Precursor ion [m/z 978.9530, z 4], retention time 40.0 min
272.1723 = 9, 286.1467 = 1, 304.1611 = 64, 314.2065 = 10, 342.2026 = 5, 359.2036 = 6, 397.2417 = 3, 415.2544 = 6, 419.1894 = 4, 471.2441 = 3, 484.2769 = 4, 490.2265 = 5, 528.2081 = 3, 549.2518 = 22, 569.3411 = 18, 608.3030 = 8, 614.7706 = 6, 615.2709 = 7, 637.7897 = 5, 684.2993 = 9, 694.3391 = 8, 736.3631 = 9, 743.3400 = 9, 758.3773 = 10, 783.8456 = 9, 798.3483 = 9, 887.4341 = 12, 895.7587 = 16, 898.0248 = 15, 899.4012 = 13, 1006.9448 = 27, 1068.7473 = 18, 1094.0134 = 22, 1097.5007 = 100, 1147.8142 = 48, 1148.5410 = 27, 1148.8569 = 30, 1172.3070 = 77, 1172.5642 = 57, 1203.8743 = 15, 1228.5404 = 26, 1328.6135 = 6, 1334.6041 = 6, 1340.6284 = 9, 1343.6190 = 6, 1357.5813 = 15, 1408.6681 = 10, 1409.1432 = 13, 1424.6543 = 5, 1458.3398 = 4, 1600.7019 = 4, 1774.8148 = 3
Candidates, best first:
- DLLEHQQSHEGLKQEQPWEDKEMPTTNGHADER | very strong
Monoisotopic mass: 3911.7769 Da
Precursor error: +1.5 ppm
Backbone bonds with an ion: 19 of 32
Source protein: Zinc finger protein 646 (Zfp646, Q6NV66)
Observed mass: 3911.783 Da
Residues whose order the peaks leave open: D1-L3, Q7-G11, Q14-Q16, P17-E19, P24-T25, G28-H29, E32-R33
Annotated peaks:
304.1611 → y2 +ER
419.1894 → y3 +D
490.2265 → y4 +A
684.2993 → y6 +GH
798.3483 → y7 +N
899.4012 → y8 +T
1097.5007 → y10 +PT
549.2518 → y10^2
1228.5404 → y11 +M
614.7706 → y11^2
1357.5813 → y12 +E
743.3400 → y13^2 +K
1600.7019 → y14 +D
1006.9448 → y17^2 +PWE
342.2026 → b3 +DLL
471.2441 → b4 +E
608.3030 → b5 +H
736.3631 → b6 +Q
637.7897 → b11^2
694.3391 → b12^2 +L
758.3773 → b13^2 +K
895.7587 → b22^3
1408.6681 → b23^2 +M
1203.8743 → b31^3
286.1467 → y2-H2O
1148.5410 → b19-NH3^2
1334.6041 → b22-NH3^2
314.2065 → a3
528.2081 → PWED internal
615.2709 → y11^2 iso1

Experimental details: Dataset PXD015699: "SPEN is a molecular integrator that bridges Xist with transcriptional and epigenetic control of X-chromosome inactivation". Organism(s): Mus musculus. Recorded for this sample: material: nuclear extract; extract: GFP-trap immunoprecipitate. The sample was digested using trypsin. Which instrument and fragmentation? Q Exactive HF-X and HCD.